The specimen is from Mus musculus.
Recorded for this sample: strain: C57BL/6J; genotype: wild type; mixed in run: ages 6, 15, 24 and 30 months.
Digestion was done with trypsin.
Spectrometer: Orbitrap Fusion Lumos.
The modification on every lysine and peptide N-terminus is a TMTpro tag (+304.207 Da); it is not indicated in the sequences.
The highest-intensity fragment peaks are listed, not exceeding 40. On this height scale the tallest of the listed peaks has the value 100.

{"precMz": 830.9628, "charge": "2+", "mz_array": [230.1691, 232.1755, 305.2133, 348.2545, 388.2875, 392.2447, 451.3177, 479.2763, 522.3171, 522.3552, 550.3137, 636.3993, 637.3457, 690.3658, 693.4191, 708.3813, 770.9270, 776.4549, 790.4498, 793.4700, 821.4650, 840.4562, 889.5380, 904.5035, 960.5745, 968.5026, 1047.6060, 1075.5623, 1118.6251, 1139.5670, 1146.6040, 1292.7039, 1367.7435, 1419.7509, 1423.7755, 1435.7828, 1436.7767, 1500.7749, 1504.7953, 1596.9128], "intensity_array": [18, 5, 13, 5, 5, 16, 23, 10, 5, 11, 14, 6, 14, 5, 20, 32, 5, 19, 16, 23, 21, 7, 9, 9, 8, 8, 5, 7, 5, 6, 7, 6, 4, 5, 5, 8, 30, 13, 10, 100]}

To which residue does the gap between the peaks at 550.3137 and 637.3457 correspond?
The gap amounts to 87.0320; the matching residue is serine (S) at residue mass 87.0320.

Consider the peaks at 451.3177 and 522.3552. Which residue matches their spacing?
Difference 71.0375, in line with alanine (A) (residue mass 71.0371).

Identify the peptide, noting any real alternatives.
SSASAIM[Oxidation]GNAK
How sure: 0.99

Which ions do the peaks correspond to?
305.2133 cleaved tag; 392.2447 b1; 451.3177 y1; 479.2763 b2; 522.3171 a3; 522.3552 y2; 550.3137 b3; 636.3993 y3; 637.3457 b4; 690.3658 b5-H2O; 693.4191 y4; 708.3813 b5; 776.4549 y5-CH4SO; 793.4700 a6; 821.4650 b6; 840.4562 y5; 889.5380 y6-CH4SO; 904.5035 b7-CH4SO; 960.5745 y7-CH4SO; 968.5026 b7; 1047.6060 y8-CH4SO; 1075.5623 b9-CH4SO; 1139.5670 b9; 1146.6040 b10-CH4SO

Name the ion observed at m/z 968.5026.
m/z 968.5026, ion b7, the first 7 residues (SSASAIM), charge 1+.

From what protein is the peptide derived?
Hemoglobin subunit beta-1 (Hbb-b1, P02088), residues 50 to 60; it is shared, with other genes numbering 3.

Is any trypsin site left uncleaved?
No missed sites.

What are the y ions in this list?
y1, y2, y3, y4 and y5.